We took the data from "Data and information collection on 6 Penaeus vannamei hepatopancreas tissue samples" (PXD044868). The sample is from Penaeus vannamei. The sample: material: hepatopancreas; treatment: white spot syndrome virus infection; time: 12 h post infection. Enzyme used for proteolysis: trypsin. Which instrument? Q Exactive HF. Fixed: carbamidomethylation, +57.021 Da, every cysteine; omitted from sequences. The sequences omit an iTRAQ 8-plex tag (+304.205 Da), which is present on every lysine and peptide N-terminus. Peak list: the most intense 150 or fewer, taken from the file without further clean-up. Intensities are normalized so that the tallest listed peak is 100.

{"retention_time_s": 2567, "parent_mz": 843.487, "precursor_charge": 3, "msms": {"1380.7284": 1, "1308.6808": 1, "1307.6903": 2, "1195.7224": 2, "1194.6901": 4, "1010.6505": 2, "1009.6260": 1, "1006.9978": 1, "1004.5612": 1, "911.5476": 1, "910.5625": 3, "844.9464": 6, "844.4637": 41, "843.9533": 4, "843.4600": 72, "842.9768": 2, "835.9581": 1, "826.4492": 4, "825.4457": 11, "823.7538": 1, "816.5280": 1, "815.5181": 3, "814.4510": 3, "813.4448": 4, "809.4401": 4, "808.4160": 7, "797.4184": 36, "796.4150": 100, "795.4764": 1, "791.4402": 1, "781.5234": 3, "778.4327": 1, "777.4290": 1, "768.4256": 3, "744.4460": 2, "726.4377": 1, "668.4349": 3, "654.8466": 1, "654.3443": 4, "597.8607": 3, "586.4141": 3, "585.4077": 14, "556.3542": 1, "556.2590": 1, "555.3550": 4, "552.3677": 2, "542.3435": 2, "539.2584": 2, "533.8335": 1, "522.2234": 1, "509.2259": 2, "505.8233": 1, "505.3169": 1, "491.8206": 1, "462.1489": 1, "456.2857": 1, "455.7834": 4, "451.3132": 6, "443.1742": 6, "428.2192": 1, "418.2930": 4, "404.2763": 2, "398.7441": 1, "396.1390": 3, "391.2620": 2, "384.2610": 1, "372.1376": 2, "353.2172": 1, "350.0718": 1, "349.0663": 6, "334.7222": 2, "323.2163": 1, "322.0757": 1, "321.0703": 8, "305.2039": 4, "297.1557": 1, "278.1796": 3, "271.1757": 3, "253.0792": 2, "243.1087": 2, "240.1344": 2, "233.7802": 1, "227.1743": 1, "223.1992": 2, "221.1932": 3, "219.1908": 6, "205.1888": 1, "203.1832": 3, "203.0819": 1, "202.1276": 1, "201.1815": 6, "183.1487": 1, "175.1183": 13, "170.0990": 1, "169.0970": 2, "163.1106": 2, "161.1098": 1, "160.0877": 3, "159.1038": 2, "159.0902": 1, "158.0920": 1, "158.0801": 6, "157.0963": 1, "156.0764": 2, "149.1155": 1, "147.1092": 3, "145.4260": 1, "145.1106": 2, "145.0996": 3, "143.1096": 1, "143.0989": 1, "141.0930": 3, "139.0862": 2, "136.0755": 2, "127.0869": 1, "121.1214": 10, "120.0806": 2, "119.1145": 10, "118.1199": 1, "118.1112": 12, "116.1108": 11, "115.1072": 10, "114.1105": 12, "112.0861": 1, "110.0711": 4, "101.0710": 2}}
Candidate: LHIIEVGQPAAGNQPFTK - fairly high, 90%
Modified residues: only the fixed ones | Share of listed intensity explained: 20% | Residues the ladder does not order: P9-Q14, P15-F16
Fragment matches: y1+ 451.3132, y2+ 552.3677, y4++ 398.7441, b1+ 418.2930, b2+ 555.3550, b2++ 278.1796, b3+ 668.4349, b3++ 334.7222, b4+ 781.5234, b4++ 391.2620, b5+ 910.5625, b5++ 455.7834, b6+ 1009.6260, b6++ 505.3169, b7++ 533.8335, b8+ 1194.6901, b8++ 597.8607, immonium Q 101.0710, immonium H 110.0711, reporter 114.1105, reporter 115.1072, reporter 116.1108, reporter 118.1112, reporter 118.1199, reporter 119.1145, reporter 121.1214, b5++ M+1 456.2857, b6++ M+1 505.8233, b2+ M+1 556.3542